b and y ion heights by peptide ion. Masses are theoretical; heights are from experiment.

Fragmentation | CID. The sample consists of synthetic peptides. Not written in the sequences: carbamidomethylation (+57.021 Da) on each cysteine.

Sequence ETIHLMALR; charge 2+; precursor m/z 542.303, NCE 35
(954.56 3) "y_8+"
(909.49 21) "b_8+"
(853.51 12) "y_7+"
(796.40 9) "b_7+"
(740.42 73) "y_6+"
(725.37 12) "b_6+"
(603.36 93) "y_5+"
(594.32 34) "b_5+"
(490.28 100) "y_4+"
(481.24 29) "b_4+"
(477.78 36) "y_8++"
(455.25 6) "b_8++"
(427.26 47) "y_7++"
(370.72 94) "y_6++"
(363.19 2) "b_6++"
(359.24 36) "y_3+"
(344.18 1) "b_3+"
(302.19 4) "y_5++"
(288.20 12) "y_2+"
(241.12 1) "b_4++"
(231.10 7) "b_2+"
(175.12 24) "y_1+"

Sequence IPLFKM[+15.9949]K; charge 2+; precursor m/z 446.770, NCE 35
(779.45 11) "y_6+"
(746.43 1) "b_6+"
(682.40 16) "y_5+"
(599.39 2) "b_5+"
(569.31 7) "y_4+"
(471.30 1) "b_4+"
(422.24 2) "y_3+"
(390.23 100) "y_6++"
(373.72 1) "b_6++"
(341.70 6) "y_5++"
(324.23 2) "b_3+"
(294.15 2) "y_2+"
(285.16 1) "y_4++"
(211.14 6) "b_2+"
(147.11 1) "y_1+"

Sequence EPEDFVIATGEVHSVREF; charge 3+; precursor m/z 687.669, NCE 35
(1287.61 1) "b_12+"
(1231.61 1) "y_11+"
(1188.54 1) "b_11+"
(1160.57 1) "y_10+"
(1059.52 1) "y_9+"
(1059.50 1) "b_10+"
(1002.50 1) "y_8+"
(1002.48 1) "b_9+"
(966.48 1) "y_17++"
(948.46 2) "b_17++"
(917.95 9) "y_16++"
(901.43 1) "b_8+"
(873.46 1) "y_7+"
(853.43 16) "y_15++"
(830.39 1) "b_7+"
(795.92 28) "y_14++"
(774.39 3) "y_6+"
(756.35 1) "b_14++"
(722.38 100) "y_13++"
(717.31 1) "b_6+"
(712.84 1) "b_13++"
(672.85 66) "y_12++"
(637.33 4) "y_5+"
(618.24 2) "b_5+"
(616.31 68) "y_11++"
(580.79 36) "y_10++"
(550.30 1) "y_4+"
(530.26 19) "y_9++"
(501.75 4) "y_8++"
(471.17 1) "b_4+"
(451.23 2) "y_3+"
(437.23 2) "y_7++"
(387.70 2) "y_6++"
(356.15 1) "b_3+"
(319.17 1) "y_5++"
(295.13 1) "y_2+"
(227.10 1) "b_2+"
(226.12 1) "y_3++"

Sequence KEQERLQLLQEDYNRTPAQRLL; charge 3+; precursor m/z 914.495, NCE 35
(1673.85 1) "b_13+"
(1510.79 30) "b_12+"
(1475.76 1) "y_12+"
(1395.76 16) "b_11+"
(1346.72 1) "y_11+"
(1266.72 3) "b_10+"
(1249.15 1) "b_20++"
(1242.67 2) "y_20++"
(1231.69 12) "y_10+"
(1178.64 1) "y_19++"
(1171.10 8) "b_19++"
(1138.66 6) "b_9+"
(1114.12 7) "y_18++"
(1071.55 2) "b_17++"
(1068.63 1) "y_9+"
(1036.07 19) "y_17++"
(1025.57 5) "b_8+"
(1023.02 5) "b_16++"
(979.53 6) "y_16++"
(972.50 12) "b_15++"
(954.58 1) "y_8+"
(915.50 1) "y_15++"
(894.45 15) "b_14++"
(858.96 10) "y_14++"
(837.43 5) "b_13++"
(802.41 39) "y_13++"
(798.48 16) "y_7+"
(784.43 45) "b_6+"
(755.90 3) "b_12++"
(738.38 8) "y_12++"
(698.38 12) "b_11++"
(697.44 22) "y_6+"
(673.86 29) "y_11++"
(671.35 7) "b_5+"
(616.35 100) "y_10++"
(600.38 4) "y_5+"
(569.83 3) "b_9++"
(529.35 4) "y_4+"
(515.25 2) "b_4+"
(513.29 4) "b_8++"
(477.80 4) "y_8++"
(401.29 4) "y_3+"
(386.20 5) "b_3+"
(349.22 1) "y_6++"
(336.18 1) "b_5++"
(265.18 1) "y_4++"
(258.14 1) "b_2+"
(258.13 1) "b_4++"

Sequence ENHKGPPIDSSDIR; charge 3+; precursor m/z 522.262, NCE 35
(1162.55 1) "b_11+"
(1056.53 1) "y_10+"
(988.48 1) "b_9+"
(902.46 1) "y_8+"
(873.46 1) "b_8+"
(805.41 1) "y_7+"
(760.37 1) "b_7+"
(718.37 1) "y_13++"
(695.83 1) "b_13++"
(692.32 9) "y_6+"
(663.32 1) "b_6+"
(661.35 9) "y_12++"
(639.29 60) "b_12++"
(592.82 2) "y_11++"
(581.78 1) "b_11++"
(577.29 6) "y_5+"
(566.27 1) "b_5+"
(538.26 1) "b_10++"
(528.77 2) "y_10++"
(509.25 2) "b_4+"
(500.26 2) "y_9++"
(494.75 6) "b_9++"
(490.26 2) "y_4+"
(451.73 1) "y_8++"
(437.23 4) "b_8++"
(403.23 1) "y_3+"
(403.21 1) "y_7++"
(381.15 1) "b_3+"
(346.66 1) "y_6++"
(332.16 1) "b_6++"
(289.15 14) "y_5++"
(288.20 100) "y_2+"
(244.09 1) "b_2+"
(202.12 1) "y_3++"
(191.08 1) "b_3++"
(175.12 3) "y_1+"

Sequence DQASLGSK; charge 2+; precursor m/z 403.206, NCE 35
(690.38 1) "y_7+"
(659.30 2) "b_7+"
(572.27 1) "b_6+"
(562.32 100) "y_6+"
(515.25 1) "b_5+"
(491.28 23) "y_5+"
(402.16 1) "b_4+"
(345.69 5) "y_7++"
(315.13 11) "b_3+"
(291.17 7) "y_3+"
(246.14 1) "y_5++"
(244.09 45) "b_2+"
(234.14 2) "y_2+"
(147.11 2) "y_1+"

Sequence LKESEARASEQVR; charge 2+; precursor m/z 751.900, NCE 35
(1328.68 29) "b_12+"
(1229.61 10) "b_11+"
(1132.57 5) "y_10+"
(1101.55 43) "b_10+"
(1045.54 1) "y_9+"
(972.51 3) "b_9+"
(916.50 23) "y_8+"
(885.48 4) "b_8+"
(845.46 1) "y_7+"
(814.44 23) "b_7+"
(695.36 14) "y_12++"
(689.36 49) "y_6+"
(664.84 7) "b_12++"
(658.34 5) "b_6+"
(631.31 10) "y_11++"
(618.32 17) "y_5+"
(615.31 9) "b_11++"
(587.30 11) "b_5+"
(566.79 100) "y_10++"
(551.28 7) "b_10++"
(531.29 3) "y_4+"
(523.27 1) "y_9++"
(458.75 57) "y_8++"
(423.23 1) "y_7++"
(402.25 29) "y_3+"
(371.23 7) "b_3+"
(274.19 5) "y_2+"
(242.19 6) "b_2+"

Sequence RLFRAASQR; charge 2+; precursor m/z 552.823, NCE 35
(948.54 2) "y_8+"
(930.53 22) "b_8+"
(835.45 1) "y_7+"
(802.47 1) "b_7+"
(715.44 2) "b_6+"
(688.38 2) "y_6+"
(644.40 1) "b_5+"
(573.36 7) "b_4+"
(532.28 6) "y_5+"
(474.77 6) "y_8++"
(461.25 7) "y_4+"
(418.23 28) "y_7++"
(417.26 100) "b_3+"
(390.21 8) "y_3+"
(358.22 1) "b_6++"
(303.18 11) "y_2+"
(287.18 1) "b_4++"
(270.19 6) "b_2+"
(231.13 1) "y_4++"
(175.12 27) "y_1+"

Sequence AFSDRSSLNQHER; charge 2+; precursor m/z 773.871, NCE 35
(1372.62 30) "b_12+"
(1328.63 1) "y_11+"
(1243.58 7) "b_11+"
(1126.57 1) "y_9+"
(1106.52 12) "b_10+"
(978.46 7) "b_9+"
(970.47 32) "y_8+"
(883.44 13) "y_7+"
(864.42 4) "b_8+"
(796.41 6) "y_6+"
(751.34 11) "b_7+"
(738.35 15) "y_12++"
(686.82 22) "b_12++"
(683.32 11) "y_5+"
(664.82 8) "y_11++"
(664.30 8) "b_6+"
(622.29 8) "b_11++"
(621.30 4) "y_10++"
(577.27 10) "b_5+"
(569.28 7) "y_4+"
(563.79 100) "y_9++"
(489.74 3) "b_9++"
(442.22 5) "y_7++"
(441.22 6) "y_3+"
(421.17 5) "b_4+"
(306.14 1) "b_3+"
(304.16 6) "y_2+"

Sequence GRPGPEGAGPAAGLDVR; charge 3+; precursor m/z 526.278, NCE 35
(1303.64 1) "b_15+"
(1112.57 1) "y_12+"
(1018.51 1) "b_12+"
(983.53 1) "y_11+"
(947.47 1) "b_11+"
(926.51 1) "y_10+"
(876.43 1) "b_10+"
(855.47 7) "y_9+"
(798.45 12) "y_8+"
(779.38 19) "b_9+"
(760.40 1) "y_16++"
(722.36 11) "b_8+"
(701.86 5) "b_16++"
(701.39 5) "y_7+"
(682.35 31) "y_15++"
(652.32 10) "b_15++"
(651.32 4) "b_7+"
(630.36 19) "y_6+"
(605.31 1) "y_13++"
(594.81 11) "b_14++"
(559.32 61) "y_5+"
(538.27 15) "b_13++"
(509.76 100) "b_12++"
(502.30 26) "y_4+"
(492.27 11) "y_11++"
(474.24 29) "b_11++"
(465.26 8) "b_5+"
(438.72 6) "b_10++"
(428.24 21) "y_9++"
(399.73 48) "y_8++"
(390.19 25) "b_9++"
(389.21 7) "y_3+"
(368.20 2) "b_4+"
(361.68 8) "b_8++"
(351.20 1) "y_7++"
(326.16 3) "b_7++"
(315.68 3) "y_6++"
(311.18 2) "b_3+"
(280.16 1) "y_5++"
(274.19 4) "y_2+"
(233.13 1) "b_5++"
(214.13 4) "b_2+"
(195.11 1) "y_3++"
(175.12 2) "y_1+"
(156.09 1) "b_3++"

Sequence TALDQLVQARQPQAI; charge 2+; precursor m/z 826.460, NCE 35
(1479.83 1) "y_13+"
(1449.78 1) "b_13+"
(1366.74 1) "y_12+"
(1321.72 1) "b_12+"
(1251.72 3) "y_11+"
(1224.67 87) "b_11+"
(1123.66 7) "y_10+"
(1096.61 40) "b_10+"
(1010.57 23) "y_9+"
(940.51 24) "b_9+"
(911.51 46) "y_8+"
(869.47 11) "b_8+"
(783.45 33) "y_7+"
(775.94 1) "y_14++"
(760.91 100) "b_14++"
(741.41 18) "b_7+"
(740.42 5) "y_13++"
(725.39 29) "b_13++"
(712.41 50) "y_6+"
(683.88 2) "y_12++"
(661.36 3) "b_12++"
(642.35 8) "b_6+"
(626.36 3) "y_11++"
(612.84 2) "b_11++"
(562.33 1) "y_10++"
(556.31 11) "y_5+"
(548.81 1) "b_10++"
(529.26 3) "b_5+"
(505.79 1) "y_9++"
(456.26 1) "y_8++"
(428.25 34) "y_4+"
(401.20 2) "b_4+"
(392.23 1) "y_7++"
(331.20 1) "y_3+"
(286.18 1) "b_3+"

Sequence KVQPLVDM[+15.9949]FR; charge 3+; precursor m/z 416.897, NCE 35
(927.50 1) "b_8+"
(893.45 1) "y_7+"
(796.40 1) "y_6+"
(780.46 1) "b_7+"
(683.32 89) "y_5+"
(665.43 25) "b_6+"
(584.25 100) "y_4+"
(566.37 76) "b_5+"
(560.79 7) "y_9++"
(537.79 5) "b_9++"
(511.26 6) "y_8++"
(469.22 12) "y_3+"
(464.25 12) "b_8++"
(453.28 50) "b_4+"
(447.23 53) "y_7++"
(356.23 39) "b_3+"
(342.16 40) "y_5++"
(333.22 65) "b_6++"
(322.19 19) "y_2+"
(292.63 33) "y_4++"
(283.69 69) "b_5++"
(235.12 2) "y_3++"
(228.17 3) "b_2+"
(227.14 5) "b_4++"
(178.62 1) "b_3++"
(175.12 33) "y_1+"

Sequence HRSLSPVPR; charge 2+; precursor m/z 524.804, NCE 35
(911.54 1) "y_8+"
(874.49 14) "b_8+"
(777.44 64) "b_7+"
(755.44 100) "y_7+"
(678.37 12) "b_6+"
(668.41 19) "y_6+"
(581.32 5) "b_5+"
(555.32 8) "y_5+"
(494.28 16) "b_4+"
(468.29 44) "y_4+"
(456.27 17) "y_8++"
(389.22 4) "b_7++"
(381.20 3) "b_3+"
(378.22 7) "y_7++"
(371.24 3) "y_3+"
(294.17 26) "b_2+"
(291.16 1) "b_5++"
(278.17 2) "y_5++"
(272.17 15) "y_2+"
(247.65 1) "b_4++"
(175.12 15) "y_1+"

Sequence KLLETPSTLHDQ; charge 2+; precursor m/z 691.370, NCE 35
(1253.64 12) "y_11+"
(1235.66 17) "b_11+"
(1140.55 20) "y_10+"
(1120.64 9) "b_10+"
(1027.47 12) "y_9+"
(983.58 18) "b_9+"
(898.43 24) "y_8+"
(870.49 4) "b_8+"
(797.38 42) "y_7+"
(769.45 3) "b_7+"
(700.33 3) "y_6+"
(682.41 100) "b_6+"
(627.32 25) "y_11++"
(618.34 66) "b_11++"
(613.29 6) "y_5+"
(585.36 15) "b_5+"
(570.78 3) "y_10++"
(560.82 21) "b_10++"
(514.24 2) "y_9++"
(512.25 8) "y_4+"
(492.29 8) "b_9++"
(484.31 8) "b_4+"
(399.19 11) "y_7++"
(399.16 11) "y_3+"
(385.23 1) "b_7++"
(355.27 4) "b_3+"
(262.10 4) "y_2+"
(242.19 3) "b_2+"